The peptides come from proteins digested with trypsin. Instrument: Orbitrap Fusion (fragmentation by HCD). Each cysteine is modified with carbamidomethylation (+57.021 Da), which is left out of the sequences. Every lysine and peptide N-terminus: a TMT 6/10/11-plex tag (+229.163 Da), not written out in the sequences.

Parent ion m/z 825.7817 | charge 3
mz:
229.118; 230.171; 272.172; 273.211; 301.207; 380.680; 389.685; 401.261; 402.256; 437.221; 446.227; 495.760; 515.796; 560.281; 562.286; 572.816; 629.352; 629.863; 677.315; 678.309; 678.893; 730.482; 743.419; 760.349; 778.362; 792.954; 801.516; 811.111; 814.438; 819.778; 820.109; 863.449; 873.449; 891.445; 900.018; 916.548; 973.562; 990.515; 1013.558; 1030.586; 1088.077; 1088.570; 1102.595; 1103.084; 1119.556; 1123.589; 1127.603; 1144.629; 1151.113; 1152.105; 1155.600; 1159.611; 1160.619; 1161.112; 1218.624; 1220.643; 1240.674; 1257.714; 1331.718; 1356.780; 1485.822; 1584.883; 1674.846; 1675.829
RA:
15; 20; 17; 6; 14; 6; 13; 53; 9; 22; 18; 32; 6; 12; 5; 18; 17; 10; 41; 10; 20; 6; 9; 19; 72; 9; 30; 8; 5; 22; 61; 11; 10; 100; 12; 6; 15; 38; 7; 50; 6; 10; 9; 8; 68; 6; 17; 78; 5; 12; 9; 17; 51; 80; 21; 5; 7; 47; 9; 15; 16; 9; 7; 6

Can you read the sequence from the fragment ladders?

Precursor at m/z 825.7817 and 3+, hence neutral mass 2474.323 Da.

The y ions, taken from the C-terminus, build up from water plus a proton (19.018):
y2 272.172: +253.154 = a gap consistent with P + R
y4 730.482: +458.310 = a gap consistent with K(+229.16) + T
y5 801.516: +71.034 = A
y6 916.548: +115.032 = D
y7 973.562: +57.014 = G
y8 1030.586: +57.024 = G
y9 1144.629: +114.043 = N
y10 1257.714: +113.085 = L/I
y11 1356.780: +99.066 = V
y12 1485.822: +129.042 = E
y13 1584.883: +99.061 = V
Last y ion to whole peptide (MH+): 890.45 = a gap, not read here

Reading from the N-terminal end, the b series starts at a proton (1.007):
b1 301.207: +300.200 = A with the terminal +229.16
b2 402.256: +101.049 = T
b3 562.286: +160.030 = C(+57.02)
b4 677.315: +115.029 = D
b5 778.362: +101.047 = T
b6 891.445: +113.083 = L/I
b7 990.515: +99.070 = V
b8 1119.556: +129.041 = E
b9 1218.624: +99.068 = V
b10 1331.718: +113.094 = L/I

Reading, N- to C-terminus: ATCDTLVEVLNGGDA[458.310][253.154] (unresolved stretches are given as masses). L = Leu or Ile.

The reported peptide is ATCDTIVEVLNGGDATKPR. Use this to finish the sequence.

458.310: TK[TMT6plex], 458.306 by calculation
253.154: PR, 253.154 by calculation
Total: 2474.320 Da calculated, 2474.323 Da from the precursor.

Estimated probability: 0.99
Peaks accounted for: 229.12 internal VE, 230.17 whole tag, 272.17 y2, 273.21 a1, 301.21 b1, 401.26 y5++, 402.26 b2, 515.80 y8++, 562.29 b3, 572.82 y9++, 677.32 b4, 678.89 y11++, 730.48 y4, 743.42 y12++, 760.35 b5-H2O, 778.36 b5, 792.95 y13++, 801.52 y5, 819.78 p-H2O+++, 820.11 p-NH3+++, 863.45 a6, 891.45 b6, 900.02 y15++, 916.55 y6, 973.56 y7, 990.52 b7, 1013.56 y8-NH3, 1030.59 y8, 1088.08 y18++, 1088.57 y18++ iso1, 1102.60 b17++, 1119.56 b8, 1127.60 y9-NH3, 1144.63 y9, 1151.11 b18++, 1218.62 b9, 1240.67 y10-NH3, 1257.71 y10, 1331.72 b10, 1356.78 y11, 1485.82 y12, 1584.88 y13